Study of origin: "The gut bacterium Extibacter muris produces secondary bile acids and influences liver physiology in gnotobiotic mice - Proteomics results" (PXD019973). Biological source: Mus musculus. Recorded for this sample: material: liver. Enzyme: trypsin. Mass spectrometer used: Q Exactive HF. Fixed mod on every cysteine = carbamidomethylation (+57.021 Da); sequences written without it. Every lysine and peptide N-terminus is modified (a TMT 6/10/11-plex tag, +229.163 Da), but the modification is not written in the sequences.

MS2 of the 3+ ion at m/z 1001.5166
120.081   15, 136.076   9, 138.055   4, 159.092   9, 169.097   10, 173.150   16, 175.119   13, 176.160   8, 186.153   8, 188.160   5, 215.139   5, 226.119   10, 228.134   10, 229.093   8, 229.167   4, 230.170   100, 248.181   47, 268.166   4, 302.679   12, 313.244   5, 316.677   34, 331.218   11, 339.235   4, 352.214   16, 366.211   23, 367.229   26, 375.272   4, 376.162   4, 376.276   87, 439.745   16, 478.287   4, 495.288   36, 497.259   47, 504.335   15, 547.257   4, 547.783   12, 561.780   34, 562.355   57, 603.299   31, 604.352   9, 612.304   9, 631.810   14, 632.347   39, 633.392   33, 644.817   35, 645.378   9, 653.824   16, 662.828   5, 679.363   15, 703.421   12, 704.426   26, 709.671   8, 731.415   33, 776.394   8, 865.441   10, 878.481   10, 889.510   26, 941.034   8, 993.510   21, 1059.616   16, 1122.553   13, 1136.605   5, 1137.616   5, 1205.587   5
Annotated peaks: 376.276: y1 +K, 562.355: y2 +W, 633.392: y3 +A, 704.426: y4 +A, 889.510: y6 +GQ, 1059.616: y8 +GL, 367.229: b1 +H, 495.288: b2 +Q, 632.347: b3 +H, 316.677: b3²⁺, 731.415: b4 +V, 366.211: b4²⁺, 878.481: b5 +F, 439.745: b5²⁺, 993.510: b6 +D, 497.259: b6²⁺, 1122.553: b7 +E, 561.780: b7²⁺, 612.304: b8²⁺ +T, 662.828: b9²⁺ +T, 776.394: b11²⁺ +LN, 1205.587: b8-H2O, 603.299: b8-H2O²⁺, 653.824: b9-H2O²⁺, 339.235: a1, 604.352: a3, 703.421: a4, 215.139: int TL, 228.134: int LN, 229.093: int NN, 376.162: int NNF, 120.081: F immonium, 159.092: W immonium, 230.170: cleaved tag
Peptide: HQHVFDETTLNNFMGLGQAAWK
Assignment confidence: high, 99%
Formula: C130[13C]8H206N34[15N]2O37S; Monoisotopic mass: 3001.5274 Da; Precursor mass error: +0.2 ppm; Matched intensity: 71%; Cleavages seen: 16 of 21; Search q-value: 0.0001; Taxon: Mus musculus